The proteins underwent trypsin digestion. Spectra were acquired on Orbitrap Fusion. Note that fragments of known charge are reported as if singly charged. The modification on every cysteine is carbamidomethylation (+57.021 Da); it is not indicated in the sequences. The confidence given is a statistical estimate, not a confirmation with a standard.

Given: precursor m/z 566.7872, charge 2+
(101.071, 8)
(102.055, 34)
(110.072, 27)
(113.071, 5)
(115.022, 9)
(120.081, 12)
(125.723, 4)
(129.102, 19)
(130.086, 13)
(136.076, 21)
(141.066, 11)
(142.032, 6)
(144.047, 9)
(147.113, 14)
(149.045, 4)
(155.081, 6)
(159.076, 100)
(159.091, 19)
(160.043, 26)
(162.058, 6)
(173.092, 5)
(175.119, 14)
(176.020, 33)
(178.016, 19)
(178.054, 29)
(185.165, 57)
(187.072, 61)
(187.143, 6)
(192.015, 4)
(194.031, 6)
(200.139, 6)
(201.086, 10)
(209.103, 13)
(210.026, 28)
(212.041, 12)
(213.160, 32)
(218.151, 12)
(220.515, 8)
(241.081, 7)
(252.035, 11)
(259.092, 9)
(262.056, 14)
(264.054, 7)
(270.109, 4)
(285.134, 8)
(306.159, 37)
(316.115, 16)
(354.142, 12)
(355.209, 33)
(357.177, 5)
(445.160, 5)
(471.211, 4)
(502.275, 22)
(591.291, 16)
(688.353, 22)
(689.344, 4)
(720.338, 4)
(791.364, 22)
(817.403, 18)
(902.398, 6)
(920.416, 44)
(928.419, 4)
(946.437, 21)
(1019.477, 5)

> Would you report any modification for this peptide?
No modifications to list.

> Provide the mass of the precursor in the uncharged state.
Mass (neutral) 1131.560 Da, computed as (m/z − 1.00728) × 2.

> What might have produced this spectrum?
IVEAEGLDMR
Confidence: secure, 99%

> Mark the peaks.
185.165 → a2
920.416 → y8
306.159 → y2
102.055 → E immonium
213.160 → b2
791.364 → y7
591.291 → y5
175.119 → y1
902.398 → y8-H2O
1019.477 → y9
720.338 → y6